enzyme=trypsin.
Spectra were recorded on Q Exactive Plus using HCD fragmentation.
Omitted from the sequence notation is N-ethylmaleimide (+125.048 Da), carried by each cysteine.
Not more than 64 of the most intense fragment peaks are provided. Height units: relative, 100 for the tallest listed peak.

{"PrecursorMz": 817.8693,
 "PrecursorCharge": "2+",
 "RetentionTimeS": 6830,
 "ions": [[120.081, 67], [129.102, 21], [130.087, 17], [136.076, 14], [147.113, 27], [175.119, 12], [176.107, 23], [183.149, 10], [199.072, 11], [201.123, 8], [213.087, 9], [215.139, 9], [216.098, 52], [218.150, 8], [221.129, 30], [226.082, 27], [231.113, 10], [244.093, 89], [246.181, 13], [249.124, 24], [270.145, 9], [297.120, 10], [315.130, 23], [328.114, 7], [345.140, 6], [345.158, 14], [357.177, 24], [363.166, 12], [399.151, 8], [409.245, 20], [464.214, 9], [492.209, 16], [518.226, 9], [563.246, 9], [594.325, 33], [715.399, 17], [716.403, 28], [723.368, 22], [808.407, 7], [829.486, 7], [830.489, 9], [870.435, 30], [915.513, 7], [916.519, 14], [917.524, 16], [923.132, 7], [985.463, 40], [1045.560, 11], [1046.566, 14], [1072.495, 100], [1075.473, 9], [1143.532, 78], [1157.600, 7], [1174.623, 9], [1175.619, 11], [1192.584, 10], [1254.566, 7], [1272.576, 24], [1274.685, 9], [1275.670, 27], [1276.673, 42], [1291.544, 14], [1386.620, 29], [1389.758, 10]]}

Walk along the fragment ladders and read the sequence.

The precursor at m/z 817.8693, charge 2+, has a neutral mass of 1633.724 Da.

For the y series, read from the C-terminus and start from water plus a proton (19.018):
y1 147.113: +128.095 = K
y2 246.181: +99.068 = V
y3 409.245: +163.064 = Y
y5 594.325: +185.080 = maybe A + N, or G + Q; order not shown
y6 723.368: +129.043 = E
y7 870.435: +147.067 = F
y8 985.463: +115.028 = D
y9 1072.495: +87.032 = S
y10 1143.532: +71.037 = A
y11 1272.576: +129.044 = E
y12 1386.620: +114.044 = N
MH+ minus the last y ion: 248.11 = maybe F + T; order not shown

b series read N-terminus first; origin at a proton (1.007):
b2 249.124: +248.117 = maybe F + T; order not shown
b3 363.166: +114.042 = N
b4 492.209: +129.043 = E
b5 563.246: +71.037 = A

Putting the steps together: {248.117}NEASDFE{185.080}YVK. This is not a full sequence.

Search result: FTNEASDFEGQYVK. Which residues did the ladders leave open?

FT accounts for the 248.117 gap (calc. 248.116).
GQ accounts for the 185.080 gap (calc. 185.080).
The peptide's calculated mass is 1633.726 Da.

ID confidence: 99%
Peak assignments: 147.113 -> y1, 246.181 -> y2, 409.245 -> y3, 594.325 -> y5, 723.368 -> y6, 870.435 -> y7, 985.463 -> y8, 1072.495 -> y9, 1143.532 -> y10, 1272.576 -> y11, 1386.620 -> y12, 249.124 -> b2, 363.166 -> b3, 492.209 -> b4, 563.246 -> b5, 129.102 -> y1-H2O, 130.087 -> y1-NH3, 1254.566 -> y11-H2O, 231.113 -> b2-H2O, 345.158 -> b3-H2O, 221.129 -> a2, 464.214 -> a4, 216.098 -> internal TN, 226.082 -> internal NE-H2O, 244.093 -> internal NE, 297.120 -> internal NEA-H2O, 315.130 -> internal NEA, 345.140 -> internal TNE, 120.081 -> immonium F, 136.076 -> immonium Y